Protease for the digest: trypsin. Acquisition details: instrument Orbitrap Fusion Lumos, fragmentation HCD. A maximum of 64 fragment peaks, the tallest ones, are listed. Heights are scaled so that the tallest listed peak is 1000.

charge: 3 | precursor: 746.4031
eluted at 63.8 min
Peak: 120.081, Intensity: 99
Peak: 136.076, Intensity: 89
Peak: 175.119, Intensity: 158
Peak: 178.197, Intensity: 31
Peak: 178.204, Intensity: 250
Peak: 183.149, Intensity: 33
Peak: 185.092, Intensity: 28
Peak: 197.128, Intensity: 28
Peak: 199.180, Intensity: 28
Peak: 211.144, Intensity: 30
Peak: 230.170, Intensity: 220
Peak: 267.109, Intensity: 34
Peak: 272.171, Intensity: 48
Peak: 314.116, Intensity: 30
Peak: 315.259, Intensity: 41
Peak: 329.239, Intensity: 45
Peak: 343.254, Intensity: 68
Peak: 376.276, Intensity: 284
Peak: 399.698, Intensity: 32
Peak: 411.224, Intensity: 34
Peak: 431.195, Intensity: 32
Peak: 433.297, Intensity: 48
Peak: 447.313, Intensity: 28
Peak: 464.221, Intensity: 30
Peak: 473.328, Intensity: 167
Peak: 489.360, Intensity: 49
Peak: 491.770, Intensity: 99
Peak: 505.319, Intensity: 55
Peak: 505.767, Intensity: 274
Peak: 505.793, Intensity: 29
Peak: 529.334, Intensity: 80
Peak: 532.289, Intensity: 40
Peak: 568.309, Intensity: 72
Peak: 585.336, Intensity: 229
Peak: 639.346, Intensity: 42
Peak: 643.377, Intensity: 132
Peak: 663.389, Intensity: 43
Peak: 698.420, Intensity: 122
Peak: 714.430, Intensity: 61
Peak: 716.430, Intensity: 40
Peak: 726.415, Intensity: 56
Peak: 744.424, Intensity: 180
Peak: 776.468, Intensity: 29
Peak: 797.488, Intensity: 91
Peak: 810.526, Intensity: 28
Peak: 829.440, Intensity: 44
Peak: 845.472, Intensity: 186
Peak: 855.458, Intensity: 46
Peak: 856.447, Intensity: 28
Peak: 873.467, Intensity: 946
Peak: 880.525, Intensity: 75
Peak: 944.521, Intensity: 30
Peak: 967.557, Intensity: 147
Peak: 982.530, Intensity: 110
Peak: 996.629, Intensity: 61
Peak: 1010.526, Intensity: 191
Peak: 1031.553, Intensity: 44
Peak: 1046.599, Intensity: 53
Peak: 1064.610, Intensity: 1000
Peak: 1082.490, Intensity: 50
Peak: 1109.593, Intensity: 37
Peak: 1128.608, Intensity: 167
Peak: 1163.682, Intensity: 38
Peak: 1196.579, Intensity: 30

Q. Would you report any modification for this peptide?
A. Yes. Mods: a TMT 6/10/11-plex tag on the N-terminus and oxidation on M10.

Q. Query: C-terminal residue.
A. R = arginine.

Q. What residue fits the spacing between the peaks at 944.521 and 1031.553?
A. It works out to 87.032, which fits serine (S) (residue mass 87.032).

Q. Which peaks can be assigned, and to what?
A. y1 175.12 | y5 585.34 | y6 698.42 | y7 797.49 | y8 944.52 | y9 1031.55 | y10 1128.61 | b1 343.25 | b2 529.33 | b3 643.38 | b4 744.42 | b5 873.47 | b6 1010.53 | b6^2 505.77 | b7 1109.59 | y5-17 568.31 | y8-64 880.53 | y9-64 967.56 | y10-64 1064.61 | y11-64 1163.68 | b4-18 726.42 | b5-18 855.46 | b5-17 856.45 | a1 315.26 | a4 716.43 | a5 845.47 | a6 982.53 | internal-LP-28 183.15 | internal-PS 185.09 | internal-VP 197.13 | internal-LP 211.14 | internal-EH 267.11 | internal-PALE 411.22 | internal-VPSM[+15.9949] 431.20 | tag ion 230.17

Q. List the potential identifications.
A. [+229.1629]-LWNTEHVPSM[+15.9949]VLPALER
How sure: firm

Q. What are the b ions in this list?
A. b1, b2, b3, b4, b5, b6 and b7.